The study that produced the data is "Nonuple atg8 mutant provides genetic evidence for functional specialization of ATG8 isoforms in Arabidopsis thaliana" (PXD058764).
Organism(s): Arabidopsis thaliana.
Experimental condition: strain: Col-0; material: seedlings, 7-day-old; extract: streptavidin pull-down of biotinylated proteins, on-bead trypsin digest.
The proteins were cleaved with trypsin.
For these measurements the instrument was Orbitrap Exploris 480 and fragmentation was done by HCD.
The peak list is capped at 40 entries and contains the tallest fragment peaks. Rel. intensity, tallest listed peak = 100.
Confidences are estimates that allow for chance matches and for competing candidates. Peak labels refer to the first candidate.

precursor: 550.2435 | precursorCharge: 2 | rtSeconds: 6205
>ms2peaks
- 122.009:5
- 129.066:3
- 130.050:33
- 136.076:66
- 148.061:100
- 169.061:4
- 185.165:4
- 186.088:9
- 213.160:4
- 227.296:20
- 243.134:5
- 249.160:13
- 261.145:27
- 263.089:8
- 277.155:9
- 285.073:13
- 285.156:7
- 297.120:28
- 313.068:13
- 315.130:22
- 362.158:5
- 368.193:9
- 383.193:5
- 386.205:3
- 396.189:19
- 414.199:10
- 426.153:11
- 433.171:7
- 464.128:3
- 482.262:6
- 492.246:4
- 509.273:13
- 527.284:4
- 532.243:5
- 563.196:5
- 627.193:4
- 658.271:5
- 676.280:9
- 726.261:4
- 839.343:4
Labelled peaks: 148.061 [y1 +E], 261.145 [y2 +I], 315.130 [b3 +EGQ], 414.199 [b4 +V], 527.284 [b5 +L], 676.280 [b6 +C(+45.99)], 839.343 [b7 +Y], 130.050 [y1-H2O], 243.134 [y2-H2O], 169.061 [b2-H2O], 297.120 [b3-H2O], 396.189 [b4-H2O], 509.273 [b5-H2O], 658.271 [b6-H2O], 386.205 [a4], 185.165 [internal VL-CO], 186.088 [internal GQ], 213.160 [internal VL], 249.160 [internal YI-CO], 263.089 [internal LC(+45.99)], 277.155 [internal YI], 285.073 [internal C(+45.99)Y-CO], 285.156 [internal GQV], 313.068 [internal C(+45.99)Y], 362.158 [internal VLC(+45.99)], 426.153 [internal LC(+45.99)Y], 136.076 [imm Y]
Sequence: EGQVLC(+45.99)YIE
P(correct): 99%
Other contenders: none
Modifications: methylthio (MMTS) blocking on C6; Elemental formula: C47H74N10O16S2; Calculated monoisotopic mass: 1098.4726 Da; Precursor error: -0.1 ppm; Cleavages seen: 6 of 8; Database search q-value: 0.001; Neutral mass: 1098.472 Da; Order not shown by the fragments: E1-Q3